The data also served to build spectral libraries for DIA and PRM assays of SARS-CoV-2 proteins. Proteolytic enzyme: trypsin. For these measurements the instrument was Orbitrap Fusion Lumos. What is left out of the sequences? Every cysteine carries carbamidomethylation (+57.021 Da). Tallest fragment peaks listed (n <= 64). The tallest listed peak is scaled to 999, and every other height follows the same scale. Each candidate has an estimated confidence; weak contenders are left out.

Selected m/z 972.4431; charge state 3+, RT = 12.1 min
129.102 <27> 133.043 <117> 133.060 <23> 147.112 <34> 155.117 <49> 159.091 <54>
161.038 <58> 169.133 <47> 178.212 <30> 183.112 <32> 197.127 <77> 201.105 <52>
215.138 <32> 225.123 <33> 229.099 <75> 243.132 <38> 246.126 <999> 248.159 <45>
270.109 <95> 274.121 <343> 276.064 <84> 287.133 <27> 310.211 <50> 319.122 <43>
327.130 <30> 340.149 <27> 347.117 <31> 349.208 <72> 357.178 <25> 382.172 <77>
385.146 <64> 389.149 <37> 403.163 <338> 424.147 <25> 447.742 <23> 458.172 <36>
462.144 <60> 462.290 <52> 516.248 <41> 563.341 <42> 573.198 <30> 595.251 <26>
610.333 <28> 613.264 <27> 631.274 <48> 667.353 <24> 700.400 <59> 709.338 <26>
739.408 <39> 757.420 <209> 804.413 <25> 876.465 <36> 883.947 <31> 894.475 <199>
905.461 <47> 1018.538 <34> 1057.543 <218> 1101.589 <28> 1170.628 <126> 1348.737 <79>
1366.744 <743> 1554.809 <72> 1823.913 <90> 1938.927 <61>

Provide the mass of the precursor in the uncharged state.
2914.307 Da, the result of (m/z minus 1.00728) times 3.

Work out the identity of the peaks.
147.112 y1 +K | 248.159 y2 +T | 349.208 y3 +T | 462.290 y4 +L | 563.341 y5 +T | 700.400 y6 +H | 757.420 y7 +G | 894.475 y8 +H | 447.742 y8++ | 1057.543 y9 +Y | 1170.628 y10 +I | 1366.744 y12 +PV | 1554.809 y14 +GM | 883.947 y16++ +PD | 1823.913 y17 +G | 1938.927 y18 +D | 274.121 b2 +CI | 403.163 b3 +E | 516.248 b4 +L | 631.274 b5 +D | 129.102 y1-H2O | 739.408 y7-H2O | 876.465 y8-H2O | 1348.737 y12-H2O | 613.264 b5-H2O | 133.043 a1 | 246.126 a2 | 169.133 internal PV-CO | 197.127 internal PV | 201.105 internal MP-CO | 215.138 internal TL | 225.123 internal IE-H2O | 229.099 internal MP | 243.132 internal IE | 270.109 internal DGP | 276.064 internal DC | 310.211 internal PVI | 319.122 internal CW-CO | 327.130 internal GPDG | 347.117 internal CW | 389.149 internal LDC | 462.144 internal DCW | 610.333 internal PVIYH | 667.353 internal PVIYHG | 159.091 Imm-W

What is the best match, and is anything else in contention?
{"CIELDCWDGPDGMPVIYHGHTLTTK": "99%"}

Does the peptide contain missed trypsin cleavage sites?
No site was missed.

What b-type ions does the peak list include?
b2, b3, b4 and b5.